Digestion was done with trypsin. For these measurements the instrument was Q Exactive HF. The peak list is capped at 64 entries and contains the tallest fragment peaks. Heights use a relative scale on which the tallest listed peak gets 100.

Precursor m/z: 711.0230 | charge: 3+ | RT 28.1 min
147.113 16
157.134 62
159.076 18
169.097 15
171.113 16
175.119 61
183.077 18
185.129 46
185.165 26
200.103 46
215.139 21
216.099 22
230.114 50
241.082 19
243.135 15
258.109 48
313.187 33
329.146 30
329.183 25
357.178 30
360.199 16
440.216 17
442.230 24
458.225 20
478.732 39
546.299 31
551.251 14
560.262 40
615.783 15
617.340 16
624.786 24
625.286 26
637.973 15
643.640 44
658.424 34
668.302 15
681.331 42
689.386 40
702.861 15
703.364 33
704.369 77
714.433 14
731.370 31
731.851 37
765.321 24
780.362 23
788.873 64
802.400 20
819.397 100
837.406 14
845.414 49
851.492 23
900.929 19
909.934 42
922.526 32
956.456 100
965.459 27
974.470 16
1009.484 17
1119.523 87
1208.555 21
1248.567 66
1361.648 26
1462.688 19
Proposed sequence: IAQELNTLEYHDSASVNAR
Estimated confidence: secure, 99%
Runners-up: nothing close
Calculated mass: 2130.0342 Da | Matched intensity: 74% | Termini: one end was not made by the enzyme
Peaks accounted for: a2+ = 157.134, SA internal = 159.076, y1+ = 175.119, b2+ = 185.129, AQ internal = 200.103, TL internal = 215.139, NT internal = 216.099, QE-CO internal = 230.114, EL internal = 243.135, QE internal = 258.109, b3+ = 313.187, AQE internal = 329.146, LNT internal = 329.183, ELN internal = 357.178, y3+ = 360.199, b4+ = 442.230, ELNT internal = 458.225, y9++ = 478.732, y5+ = 546.299, y10++ = 560.262, y11-H2O++ = 615.783, y6+ = 617.340, y11++ = 624.786, y11++ isotope = 625.286, y12++ = 681.331, y7+ = 704.369, y13++ = 731.851, y14-NH3++ = 780.362, y14++ = 788.873, y8+ = 819.397, y15++ = 845.414, y16-H2O++ = 900.929, y16++ = 909.934, y9+ = 956.456, y17-NH3++ = 965.459, y18++ = 1009.484, y10+ = 1119.523, y11+ = 1248.567, y12+ = 1361.648, y13+ = 1462.688